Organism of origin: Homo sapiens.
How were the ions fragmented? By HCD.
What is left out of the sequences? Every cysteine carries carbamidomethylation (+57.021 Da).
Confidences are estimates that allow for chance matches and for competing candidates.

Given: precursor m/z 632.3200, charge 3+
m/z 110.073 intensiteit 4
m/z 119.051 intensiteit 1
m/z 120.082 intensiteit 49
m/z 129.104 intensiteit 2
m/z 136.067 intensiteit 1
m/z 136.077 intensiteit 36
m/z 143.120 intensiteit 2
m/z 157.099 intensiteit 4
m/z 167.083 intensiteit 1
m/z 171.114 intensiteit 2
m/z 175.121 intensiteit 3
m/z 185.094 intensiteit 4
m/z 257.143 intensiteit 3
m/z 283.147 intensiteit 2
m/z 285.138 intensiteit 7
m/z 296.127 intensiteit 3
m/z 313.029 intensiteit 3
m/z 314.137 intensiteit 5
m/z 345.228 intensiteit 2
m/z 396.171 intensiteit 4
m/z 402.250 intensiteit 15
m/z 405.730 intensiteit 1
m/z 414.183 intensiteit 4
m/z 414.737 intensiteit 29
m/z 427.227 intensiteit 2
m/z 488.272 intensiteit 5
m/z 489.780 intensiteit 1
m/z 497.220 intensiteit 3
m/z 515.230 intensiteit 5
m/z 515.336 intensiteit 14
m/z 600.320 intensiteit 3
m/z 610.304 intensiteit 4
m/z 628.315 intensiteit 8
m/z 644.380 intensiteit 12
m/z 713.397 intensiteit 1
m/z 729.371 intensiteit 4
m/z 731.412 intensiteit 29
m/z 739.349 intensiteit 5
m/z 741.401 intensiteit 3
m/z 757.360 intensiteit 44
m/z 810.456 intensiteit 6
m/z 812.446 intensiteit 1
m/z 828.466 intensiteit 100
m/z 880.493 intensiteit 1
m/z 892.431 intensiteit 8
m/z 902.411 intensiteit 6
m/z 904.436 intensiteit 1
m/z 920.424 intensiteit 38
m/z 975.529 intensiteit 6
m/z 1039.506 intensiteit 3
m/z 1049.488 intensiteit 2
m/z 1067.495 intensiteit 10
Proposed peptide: HFETLEYFPSELGGLR
Match probability: 99%
Lower-ranked matches: none close
Mods: none
Theoretical neutral mass: 1893.9261 Da
Mass error: +6.4 ppm
Bond coverage: 13 of 15
Species: Homo sapiens
Measured neutral mass: 1893.938 Da
Residues the ladder does not order: H1-F2, G14-L15
Annotated peaks: {"175.121": "y1", "345.228": "y3", "402.250": "y4", "515.336": "y5", "644.380": "y6", "731.412": "y7", "828.466": "y8", "414.737": "y8^2", "975.529": "y9", "488.272": "y9^2", "285.138": "b2", "414.183": "b3", "515.230": "b4", "628.315": "b5", "757.360": "b6", "920.424": "b7", "1067.495": "b8", "713.397": "y7-H2O", "810.456": "y8-H2O", "405.730": "y8-H2O^2", "396.171": "b3-H2O", "497.220": "b4-H2O", "610.304": "b5-H2O", "739.349": "b6-H2O", "902.411": "b7-H2O", "1049.488": "b8-H2O", "257.143": "a2", "600.320": "a5", "892.431": "a7", "1039.506": "a8", "143.120": "internal LG-CO", "157.099": "internal PS-CO", "167.083": "internal PS-H2O", "171.114": "internal LG", "185.094": "internal PS", "296.127": "internal PSE-H2O", "314.137": "internal PSE", "427.227": "internal PSEL", "110.073": "imm. H", "120.082": "imm. F", "136.077": "imm. Y"}